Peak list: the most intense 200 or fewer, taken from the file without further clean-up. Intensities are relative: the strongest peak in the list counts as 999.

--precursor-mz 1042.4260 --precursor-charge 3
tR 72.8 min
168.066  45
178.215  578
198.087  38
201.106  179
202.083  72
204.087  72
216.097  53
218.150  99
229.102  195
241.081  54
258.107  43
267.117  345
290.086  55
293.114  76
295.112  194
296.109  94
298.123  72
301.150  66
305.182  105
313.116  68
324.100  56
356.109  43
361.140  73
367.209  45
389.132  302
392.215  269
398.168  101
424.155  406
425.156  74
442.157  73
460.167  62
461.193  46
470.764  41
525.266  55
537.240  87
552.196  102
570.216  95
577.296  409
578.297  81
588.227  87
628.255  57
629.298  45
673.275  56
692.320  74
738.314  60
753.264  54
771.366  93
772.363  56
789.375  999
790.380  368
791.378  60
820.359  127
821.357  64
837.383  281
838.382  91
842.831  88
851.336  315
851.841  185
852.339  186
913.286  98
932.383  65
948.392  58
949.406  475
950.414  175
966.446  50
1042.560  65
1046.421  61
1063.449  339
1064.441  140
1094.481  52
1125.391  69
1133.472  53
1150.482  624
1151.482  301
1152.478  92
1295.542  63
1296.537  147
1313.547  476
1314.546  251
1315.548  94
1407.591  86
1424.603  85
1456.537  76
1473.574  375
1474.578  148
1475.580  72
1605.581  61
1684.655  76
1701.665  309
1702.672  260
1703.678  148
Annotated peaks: 218.150 -> y2 | 305.182 -> y3 | 392.215 -> y4 | 577.296 -> y6 | 692.320 -> y7 | 789.375 -> y8 | 949.406 -> y9 | 1063.449 -> y10 | 1150.482 -> y11 | 1313.547 -> y12 | 1473.574 -> y13 | 1701.665 -> y15 | 851.336 -> y15^2 | 295.112 -> b2 | 424.155 -> b3 | 537.240 -> b4 | 738.314 -> b6 | 837.383 -> b7 | 1094.481 -> b9 | 1296.537 -> b11 | 1424.603 -> b12 | 771.366 -> y8-H2O | 932.383 -> y9-NH3 | 1046.421 -> y10-NH3 | 1295.542 -> y12-H2O | 1456.537 -> y13-NH3 | 1684.655 -> y15-NH3 | 842.831 -> y15-NH3^2 | 820.359 -> b7-NH3 | 267.117 -> a2 | 198.087 -> int(SQ-H2O) | 201.106 -> int(PM-CO) | 202.083 -> int(SN) | 216.097 -> int(SQ) | 229.102 -> int(PM) | 258.107 -> int(QE) | 293.114 -> int(YE) | 296.109 -> int(C(cam)Y-CO) | 301.150 -> int(SNV) | 324.100 -> int(C(cam)Y) | 389.132 -> int(PMC(cam)) | 398.168 -> int(PDGQ) | 460.167 -> int(QEDS) | 552.196 -> int(PMC(cam)Y) | 425.156 -> b3 isotope | 578.297 -> y6 isotope | 772.363 -> y8-H2O isotope | 790.380 -> y8 isotope | 791.378 -> y8 2nd isotope | 821.357 -> b7-NH3 isotope | 838.382 -> b7 isotope | 851.841 -> y15^2 isotope | 852.339 -> y15^2 2nd isotope | 950.414 -> y9 isotope | 1151.482 -> y11 isotope | 1152.478 -> y11 2nd isotope | 1314.546 -> y12 isotope | 1315.548 -> y12 2nd isotope | 1474.578 -> y13 isotope | 1475.580 -> y13 2nd isotope | 1702.672 -> y15 isotope | 1703.678 -> y15 2nd isotope
Suggested sequence: MYELSNVQEDSQPMC(cam)YSNC(cam)PDGQSSAK
Estimated confidence: 0.99
Theoretical neutral mass: 3124.2518 Da
Error: +1.4 ppm
Share of listed intensity explained: 83%
Bonds covered: 19 of 26
Observed mass: 3124.256 Da
Order not shown by the fragments: M1-Y2, S5-N6, Q8-E9, D10-S11, P13-M14, G22-Q23, A26-K27

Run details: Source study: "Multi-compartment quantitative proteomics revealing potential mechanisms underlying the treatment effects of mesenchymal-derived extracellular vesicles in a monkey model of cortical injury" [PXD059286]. Species: Macaca mulatta. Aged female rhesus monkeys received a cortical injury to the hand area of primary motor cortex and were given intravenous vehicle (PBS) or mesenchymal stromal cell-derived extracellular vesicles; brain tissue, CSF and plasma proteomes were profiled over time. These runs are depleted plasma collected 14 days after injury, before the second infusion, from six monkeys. Digestion protease: trypsin. Fragmentation was carried out by HCD, with Orbitrap Fusion Lumos as the instrument.